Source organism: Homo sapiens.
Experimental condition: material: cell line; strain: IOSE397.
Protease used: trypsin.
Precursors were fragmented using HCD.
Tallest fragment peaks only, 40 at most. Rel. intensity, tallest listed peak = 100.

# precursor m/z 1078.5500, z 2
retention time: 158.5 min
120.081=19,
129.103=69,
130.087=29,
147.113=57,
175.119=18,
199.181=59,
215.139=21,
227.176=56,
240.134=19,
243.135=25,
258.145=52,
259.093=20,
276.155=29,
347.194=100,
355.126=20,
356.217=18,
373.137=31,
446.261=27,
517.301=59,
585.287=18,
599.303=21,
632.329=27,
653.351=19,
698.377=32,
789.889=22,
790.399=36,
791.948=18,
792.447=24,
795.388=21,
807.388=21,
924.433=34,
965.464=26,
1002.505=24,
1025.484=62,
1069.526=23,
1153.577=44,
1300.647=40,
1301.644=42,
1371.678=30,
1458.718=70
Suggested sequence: LLEENVSAFKTEYDAVAEK (secure, 99%)
Calculated monoisotopic mass: 2155.0685 Da | Protein match: Structural maintenance of chromosomes protein 4 (SMC4, Q9NTJ3) | Position in protein: 858-876 | Precursor neutral mass: 2155.085 Da | Residues the ladder does not order: E4-N5
Assignments: 347.19 = y3, 1458.72 = y13, 129.10 = y1-H2O, 1025.48 = y9, 199.18 = a2, 517.30 = y5, 147.11 = y1, 227.18 = b2, 258.15 = y2-H2O, 1153.58 = y10, 1301.64 = y11 M+1, 1300.65 = y11, 924.43 = y8, 698.38 = b6, 373.14 = internal EEN, 1371.68 = y12, 276.16 = y2, 130.09 = y1-NH3, 632.33 = y6, 446.26 = y4, 965.46 = y17^2, 243.14 = internal LE, 1069.53 = p-H2O^2, 599.30 = b5, 795.39 = y7, 215.14 = internal LE-CO, 355.13 = internal EEN-H2O, 259.09 = internal EE, 120.08 = Imm-F, 356.22 = b3